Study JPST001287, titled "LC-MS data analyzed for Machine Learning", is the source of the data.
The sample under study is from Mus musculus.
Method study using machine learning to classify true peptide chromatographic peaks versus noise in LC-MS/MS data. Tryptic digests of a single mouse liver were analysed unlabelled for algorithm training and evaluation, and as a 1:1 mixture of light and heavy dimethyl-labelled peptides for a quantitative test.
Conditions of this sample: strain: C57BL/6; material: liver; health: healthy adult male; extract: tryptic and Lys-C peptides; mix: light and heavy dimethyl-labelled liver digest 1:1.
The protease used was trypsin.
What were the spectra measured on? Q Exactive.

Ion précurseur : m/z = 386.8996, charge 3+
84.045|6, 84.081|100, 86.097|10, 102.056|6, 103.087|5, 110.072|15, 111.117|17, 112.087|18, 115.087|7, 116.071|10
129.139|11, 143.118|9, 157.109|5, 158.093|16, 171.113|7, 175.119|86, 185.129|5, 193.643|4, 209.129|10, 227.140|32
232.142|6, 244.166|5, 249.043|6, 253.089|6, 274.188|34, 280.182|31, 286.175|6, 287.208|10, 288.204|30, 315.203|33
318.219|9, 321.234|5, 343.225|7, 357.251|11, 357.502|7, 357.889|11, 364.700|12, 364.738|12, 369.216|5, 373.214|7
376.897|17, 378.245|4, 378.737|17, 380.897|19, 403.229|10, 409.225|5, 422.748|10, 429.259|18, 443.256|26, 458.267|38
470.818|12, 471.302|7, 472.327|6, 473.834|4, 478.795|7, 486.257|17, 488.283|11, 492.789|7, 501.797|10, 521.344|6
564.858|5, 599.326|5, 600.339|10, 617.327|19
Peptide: SK(me2)AVGEK(me2)EVR
Match confidence: probable
Runners-up: none in contention
Elemental formula: C50H91N15O16
Theoretical neutral mass: 1157.6768 Da
Bonds covered: 8 of 9
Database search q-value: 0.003
Protein match: NADH dehydrogenase [ubiquinone] 1 alpha subcomplex subunit 9, mitochondrial (Ndufa9, Q9DC69)
Residues: 183-192
Fragment ions:
84.045|6 E-H2O immonium, 84.081|100 n/a, 86.097|10 n/a, 102.056|6 E immonium, 103.087|5 n/a, 110.072|15 n/a, 111.117|17 n/a, 112.087|18 R-NH3 immonium, 115.087|7 n/a, 116.071|10 n/a
129.139|11 n/a, 143.118|9 int. AV-CO, 157.109|5 y1-H2O, 158.093|16 y1-NH3, 171.113|7 int. AV, 175.119|86 y1, 185.129|5 n/a, 193.643|4 n/a, 209.129|10 n/a, 227.140|32 b2-NH3
232.142|6 n/a, 244.166|5 b2, 249.043|6 n/a, 253.089|6 n/a, 274.188|34 y2, 280.182|31 y4++, 286.175|6 int. EK(me2), 287.208|10 a3, 288.204|30 n/a, 315.203|33 b3
318.219|9 n/a, 321.234|5 n/a, 343.225|7 n/a, 357.251|11 n/a, 357.502|7 n/a, 357.889|11 y9+++, 364.700|12 y6-NH3++, 364.738|12 n/a, 369.216|5 n/a, 373.214|7 y6++
376.897|17 n/a, 378.245|4 n/a, 378.737|17 b7++, 380.897|19 precursor-H2O+++, 403.229|10 y3, 409.225|5 n/a, 422.748|10 y7++, 429.259|18 n/a, 443.256|26 b8++, 458.267|38 y8++
470.818|12 n/a, 471.302|7 n/a, 472.327|6 n/a, 473.834|4 n/a, 478.795|7 n/a, 486.257|17 n/a, 488.283|11 n/a, 492.789|7 b9++, 501.797|10 n/a, 521.344|6 n/a
564.858|5 n/a, 599.326|5 n/a, 600.339|10 b6, 617.327|19 n/a